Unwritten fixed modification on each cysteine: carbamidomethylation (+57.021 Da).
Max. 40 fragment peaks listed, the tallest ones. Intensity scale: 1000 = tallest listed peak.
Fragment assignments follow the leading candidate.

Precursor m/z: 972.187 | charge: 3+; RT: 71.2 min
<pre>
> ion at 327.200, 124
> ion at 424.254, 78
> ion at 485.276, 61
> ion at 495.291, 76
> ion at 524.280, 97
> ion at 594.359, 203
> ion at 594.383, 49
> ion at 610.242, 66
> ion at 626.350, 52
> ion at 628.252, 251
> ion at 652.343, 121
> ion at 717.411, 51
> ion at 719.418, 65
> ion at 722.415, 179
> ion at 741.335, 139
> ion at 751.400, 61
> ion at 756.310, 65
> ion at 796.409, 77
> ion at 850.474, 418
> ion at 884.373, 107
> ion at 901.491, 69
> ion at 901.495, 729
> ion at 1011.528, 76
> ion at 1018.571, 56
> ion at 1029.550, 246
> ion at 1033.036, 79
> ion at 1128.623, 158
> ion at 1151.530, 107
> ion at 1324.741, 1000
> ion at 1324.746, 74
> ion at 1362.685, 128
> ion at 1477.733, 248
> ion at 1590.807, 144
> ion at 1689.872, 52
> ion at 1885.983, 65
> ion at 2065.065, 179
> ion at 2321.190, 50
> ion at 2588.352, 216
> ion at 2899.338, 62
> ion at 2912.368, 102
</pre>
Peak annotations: 327.200: b3 | 424.254: b4 | 495.291: b5 | 524.280: internal PAVQQ | 594.359: b6 | 626.350: internal PSSQLI | 628.252: internal PAQDTD | 717.411: y6 | 719.418: y13++ | 722.415: b7 | 850.474: b8 | 901.495: y8 | 1011.528: y9-H2O | 1018.571: b10 | 1029.550: y9 | 1033.036: y19++ | 1128.623: y10 | 1324.746: y12 | 1362.685: b13 | 1477.733: b14 | 1590.807: b15 | 1885.983: b18 | 2065.065: y19 | 2321.190: y21 | 2588.352: y24
Top candidate: VVQPAVQQPAQDTDLPVVQPSSQLIEK
Reliability: very strong
Elemental formula: C128H212N34O43
Share of listed intensity explained: 65%
Residues whose order the peaks leave open: V1-Q3, P9-A10, Q11-T13, P16-V17, P20-S21, S22-K27

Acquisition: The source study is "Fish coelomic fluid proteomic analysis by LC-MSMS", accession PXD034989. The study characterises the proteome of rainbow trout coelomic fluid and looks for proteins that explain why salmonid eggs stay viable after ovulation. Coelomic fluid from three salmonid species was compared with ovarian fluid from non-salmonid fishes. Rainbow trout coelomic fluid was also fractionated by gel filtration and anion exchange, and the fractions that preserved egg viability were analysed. The sample was digested using trypsin. Tandem mass spectra were obtained on timsTOF Pro.